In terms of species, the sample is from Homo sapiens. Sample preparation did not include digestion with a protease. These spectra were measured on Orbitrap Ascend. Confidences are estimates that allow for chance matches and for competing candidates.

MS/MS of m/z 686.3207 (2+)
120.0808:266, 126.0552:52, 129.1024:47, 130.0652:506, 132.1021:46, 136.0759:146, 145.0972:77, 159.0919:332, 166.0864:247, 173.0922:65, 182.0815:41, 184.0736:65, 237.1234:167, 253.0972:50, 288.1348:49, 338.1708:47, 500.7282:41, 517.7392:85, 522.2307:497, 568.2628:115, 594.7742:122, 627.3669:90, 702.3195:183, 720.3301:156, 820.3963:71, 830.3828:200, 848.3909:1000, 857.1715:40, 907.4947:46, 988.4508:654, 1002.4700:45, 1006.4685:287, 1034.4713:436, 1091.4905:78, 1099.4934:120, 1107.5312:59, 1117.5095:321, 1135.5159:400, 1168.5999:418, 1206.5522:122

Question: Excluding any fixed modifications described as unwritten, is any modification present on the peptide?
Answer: No.

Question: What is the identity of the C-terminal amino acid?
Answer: F, that is, phenylalanine.

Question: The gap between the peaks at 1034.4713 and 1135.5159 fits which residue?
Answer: Gap: 101.0446 | Match: threonine (T) | Residue mass: 101.0477

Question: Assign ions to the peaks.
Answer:
y1 166.09
y2 237.12
y3 338.17
b4 522.23
b6 720.33
b7 848.39
b8 1034.47
b8 2+ 517.74
b9 1135.52
b9 2+ 568.26
b10 1206.55
b6-H2O 702.32
b7-H2O 830.38
b9-H2O 1117.51
b10-H2O 2+ 594.77
a7 820.40
a8 1006.47
int. TA-CO 145.10
int. TA 173.09
int. WT 288.13
imm F 120.08
imm Y 136.08
imm W 159.09

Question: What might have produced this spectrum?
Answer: RYSDPTQWTAF (confidence 0.99)

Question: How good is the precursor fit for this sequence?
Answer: The m/z should be 686.3200 in theory, so the error is +1.0 ppm.

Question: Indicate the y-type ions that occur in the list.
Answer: y1, y2 and y3.